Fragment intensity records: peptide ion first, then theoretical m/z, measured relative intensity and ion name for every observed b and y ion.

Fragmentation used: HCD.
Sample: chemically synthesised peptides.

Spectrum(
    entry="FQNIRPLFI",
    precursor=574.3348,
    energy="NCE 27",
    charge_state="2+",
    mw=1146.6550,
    mz=[132.102, 276.134, 279.170, 330.185, 378.711, 390.177, 435.253, 489.307, 500.801, 503.261, 508.787, 645.408, 659.362, 758.492, 869.499, 872.535, 1000.594, 1016.568],
    intensity=[160, 630, 340, 30, 30, 160, 160, 170, 60, 30, 280, 260, 260, 160, 280, 1000, 60, 160],
    assignment=["y1", "b2", "y2", "b5²⁺", "b6²⁺", "b3", "b7²⁺", "y4", "y8²⁺", "b4", "b8²⁺", "y5", "b5", "y6", "b7", "y7", "y8", "b8"]
)

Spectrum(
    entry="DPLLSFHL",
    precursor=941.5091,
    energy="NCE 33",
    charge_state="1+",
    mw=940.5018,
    mz=[213.087, 269.161, 326.171, 416.229, 439.255, 503.261, 526.287, 616.345, 673.356, 729.429, 810.414, 826.482],
    intensity=[90, 1000, 440, 280, 190, 380, 190, 200, 80, 50, 140, 410],
    assignment=["b2", "y2", "b3", "y3", "b4", "y4", "b5", "y5", "b6", "y6", "b7", "y7"]
)

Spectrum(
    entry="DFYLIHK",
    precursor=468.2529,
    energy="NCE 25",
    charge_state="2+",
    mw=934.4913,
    mz=[147.113, 263.103, 284.172, 337.205, 397.256, 410.739, 426.166, 510.340, 539.250, 652.334, 673.403, 789.393],
    intensity=[90, 330, 210, 140, 190, 240, 150, 360, 70, 20, 1000, 30],
    assignment=["y1", "b2", "y2", "y5²⁺", "y3", "y6²⁺", "b3", "y4", "b4", "b5", "y5", "b6"]
)

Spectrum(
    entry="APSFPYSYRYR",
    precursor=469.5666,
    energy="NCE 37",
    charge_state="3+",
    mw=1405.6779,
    mz=[169.097, 175.119, 256.129, 338.182, 372.693, 454.225, 502.751, 576.285, 619.801, 657.347, 668.328, 744.379, 907.442, 1004.495],
    intensity=[80, 110, 20, 40, 30, 70, 1000, 300, 710, 20, 90, 60, 50, 120],
    assignment=["b2", "y1", "b3", "y2", "y5²⁺", "y6²⁺", "y7²⁺", "y8²⁺", "y9²⁺", "y4", "y10²⁺", "y5", "y6", "y7"]
)